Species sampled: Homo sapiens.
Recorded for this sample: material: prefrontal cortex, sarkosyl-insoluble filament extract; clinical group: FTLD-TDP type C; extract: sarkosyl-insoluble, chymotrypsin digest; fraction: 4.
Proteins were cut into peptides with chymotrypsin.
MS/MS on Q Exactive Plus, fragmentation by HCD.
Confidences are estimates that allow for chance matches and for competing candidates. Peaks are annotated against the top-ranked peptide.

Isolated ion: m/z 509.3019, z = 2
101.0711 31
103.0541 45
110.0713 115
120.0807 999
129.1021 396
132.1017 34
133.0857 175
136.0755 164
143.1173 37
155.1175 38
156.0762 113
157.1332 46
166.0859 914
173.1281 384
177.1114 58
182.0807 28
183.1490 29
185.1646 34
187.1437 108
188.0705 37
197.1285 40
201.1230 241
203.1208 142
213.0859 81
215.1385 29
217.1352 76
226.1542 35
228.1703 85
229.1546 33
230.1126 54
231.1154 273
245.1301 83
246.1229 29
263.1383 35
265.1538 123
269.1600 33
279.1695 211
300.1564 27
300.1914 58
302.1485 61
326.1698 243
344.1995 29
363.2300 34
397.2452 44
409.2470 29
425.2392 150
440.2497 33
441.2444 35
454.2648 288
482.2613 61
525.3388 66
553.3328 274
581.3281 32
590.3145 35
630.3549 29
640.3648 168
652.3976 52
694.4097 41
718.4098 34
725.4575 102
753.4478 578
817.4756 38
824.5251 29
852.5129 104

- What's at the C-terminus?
  F (phenylalanine).

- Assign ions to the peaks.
  166.0859 y1+, 265.1538 y2+, 590.3145 y5+, 718.4098 y6+, 817.4756 y7+, 409.2470 y7++, 201.1230 b2+, 300.1914 b3+, 525.3388 b5+, 640.3648 b6+, 753.4478 b7+, 852.5129 b8+, 173.1281 a2+, 725.4575 a7+, 824.5251 a8+, 213.0859 int. PD, 226.1542 int. KP, 228.1703 int. VK, 326.1698 int. PDI, 425.2392 int. PDIV, 440.2497 int. VKPD, 454.2648 int. KPDI, 120.0807 Imm-F

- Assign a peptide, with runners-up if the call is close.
  1) SLVKPDIVF - firm

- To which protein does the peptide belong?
  NAD-dependent protein deacetylase sirtuin-2 (SIRT2, Q8IXJ6), residues 226 to 234.

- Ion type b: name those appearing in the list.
  b2, b3, b5, b6, b7 and b8.

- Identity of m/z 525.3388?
  The signal at m/z 525.3388 corresponds to b5+, namely the first 5 residues (SLVKP), charge 1+.

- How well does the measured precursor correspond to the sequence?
  A theoretical m/z of 509.3026 puts the error at -1.4 ppm.